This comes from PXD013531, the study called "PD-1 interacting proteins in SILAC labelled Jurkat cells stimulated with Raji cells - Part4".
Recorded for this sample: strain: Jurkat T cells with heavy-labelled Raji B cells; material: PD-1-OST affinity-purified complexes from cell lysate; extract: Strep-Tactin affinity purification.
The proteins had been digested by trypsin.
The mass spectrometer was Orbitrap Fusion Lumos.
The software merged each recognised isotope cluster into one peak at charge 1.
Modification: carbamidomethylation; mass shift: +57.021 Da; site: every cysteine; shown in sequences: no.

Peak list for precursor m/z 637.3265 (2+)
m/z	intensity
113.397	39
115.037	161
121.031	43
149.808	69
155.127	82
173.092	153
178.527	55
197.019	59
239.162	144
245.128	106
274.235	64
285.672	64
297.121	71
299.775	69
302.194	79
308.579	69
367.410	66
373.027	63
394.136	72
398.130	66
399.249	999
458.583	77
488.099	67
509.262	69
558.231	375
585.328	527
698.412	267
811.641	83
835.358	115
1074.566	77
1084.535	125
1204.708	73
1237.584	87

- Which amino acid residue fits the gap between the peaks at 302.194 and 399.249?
  It works out to 97.055, which fits proline (P) (residue mass 97.053).

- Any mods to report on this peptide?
  Yes, record a heavy SILAC label on K10.

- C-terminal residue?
  Residue: lysine (K).

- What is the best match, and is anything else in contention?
    EANNFLWPFK[+8.0142]	99%

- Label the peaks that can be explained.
  155.13: y1; 173.09: a2; 245.13: PF internal; 297.12: b3-H2O; 302.19: y2; 399.25: y3; 558.23: b5-H2O; 585.33: y4; 698.41: y5

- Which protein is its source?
  Large ribosomal subunit protein uL30 (RPL7, P18124), residues 203 to 212.

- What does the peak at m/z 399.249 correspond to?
  You are looking at y3 at m/z 399.249, which corresponds to the last 3 residues (PFK), charge 1+.